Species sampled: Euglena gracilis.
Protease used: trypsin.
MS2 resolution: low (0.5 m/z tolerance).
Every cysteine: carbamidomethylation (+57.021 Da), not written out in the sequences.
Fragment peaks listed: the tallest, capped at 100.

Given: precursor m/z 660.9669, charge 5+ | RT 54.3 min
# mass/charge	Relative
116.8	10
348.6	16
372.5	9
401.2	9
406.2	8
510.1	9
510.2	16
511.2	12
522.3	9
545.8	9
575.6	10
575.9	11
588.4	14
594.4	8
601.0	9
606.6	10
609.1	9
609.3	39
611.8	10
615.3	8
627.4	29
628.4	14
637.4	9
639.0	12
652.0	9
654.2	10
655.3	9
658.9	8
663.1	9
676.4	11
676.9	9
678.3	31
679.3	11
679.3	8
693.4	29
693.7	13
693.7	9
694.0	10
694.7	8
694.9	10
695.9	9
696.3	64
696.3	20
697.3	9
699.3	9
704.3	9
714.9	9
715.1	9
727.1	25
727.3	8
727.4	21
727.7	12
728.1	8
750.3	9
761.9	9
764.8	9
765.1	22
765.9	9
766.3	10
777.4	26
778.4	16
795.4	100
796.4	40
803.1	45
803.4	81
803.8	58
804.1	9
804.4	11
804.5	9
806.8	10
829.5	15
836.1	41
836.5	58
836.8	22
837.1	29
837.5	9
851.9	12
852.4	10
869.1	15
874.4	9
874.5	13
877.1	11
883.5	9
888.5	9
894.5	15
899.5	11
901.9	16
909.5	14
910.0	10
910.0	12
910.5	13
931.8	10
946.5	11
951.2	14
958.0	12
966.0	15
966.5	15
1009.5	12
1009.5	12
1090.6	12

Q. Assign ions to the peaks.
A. 588.4: y5, 909.5: y16++, 966.0: y17++ +L, 803.4: y21+++, 836.5: y22+++ +V, 510.2: b5, 609.3: b6 +V, 696.3: b7 +S, 795.4: b8 +V, 894.5: b9 +V, 1009.5: b10 +D, 678.3: b7-H2O, 777.4: b8-H2O, 679.3: b7-H2O 13C, 778.4: b8-H2O 13C, 796.4: b8 13C

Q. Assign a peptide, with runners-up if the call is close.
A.
1. VPTPDVSVVDLTFLAEKDTSIKEIDSLLKK (99%)